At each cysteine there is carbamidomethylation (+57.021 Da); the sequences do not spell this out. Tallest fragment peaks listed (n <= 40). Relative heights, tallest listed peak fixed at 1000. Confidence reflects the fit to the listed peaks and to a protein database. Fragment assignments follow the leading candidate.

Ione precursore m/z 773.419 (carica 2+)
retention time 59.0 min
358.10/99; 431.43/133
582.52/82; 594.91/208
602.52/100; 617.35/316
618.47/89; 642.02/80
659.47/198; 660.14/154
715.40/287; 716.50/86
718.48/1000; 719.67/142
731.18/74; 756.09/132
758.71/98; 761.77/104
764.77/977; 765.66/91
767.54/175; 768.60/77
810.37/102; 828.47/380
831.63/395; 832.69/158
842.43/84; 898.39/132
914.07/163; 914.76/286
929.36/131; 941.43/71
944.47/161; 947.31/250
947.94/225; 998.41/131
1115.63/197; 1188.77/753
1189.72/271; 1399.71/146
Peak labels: 358.10 b3 | 431.43 y4 | 594.91 y10++ | 602.52 b5 | 617.35 y5 | 618.47 y5 13C | 659.47 y11++ | 715.40 b6 | 716.50 b6 13C | 718.48 y6 | 719.67 y6 13C | 764.77 precursor-H2O++ | 810.37 b7-H2O | 828.47 b7 | 831.63 y7 | 832.69 y7 13C | 929.36 b8 | 944.47 y8 | 1115.63 b9 | 1188.77 y10 | 1189.72 y10 13C | 1399.71 b12
Proposed sequence: LDEPFLLTWNGIK
How sure: 98%
Mods: none | Molecular formula: C74H112N16O20 | Theoretical neutral mass: 1544.8239 Da | Intensity explained: 72% | Backbone bonds with an ion: 8 of 12 | Order not shown by the fragments: L1-D2, P4-F5, N10-I12

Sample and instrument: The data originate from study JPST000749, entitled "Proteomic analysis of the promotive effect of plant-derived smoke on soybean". Conditions of this sample: organism: Glycine max (soybean). Protease for the digest: trypsin. Instrument used: LTQ Orbitrap. Fragment tolerance: 0.5 m/z.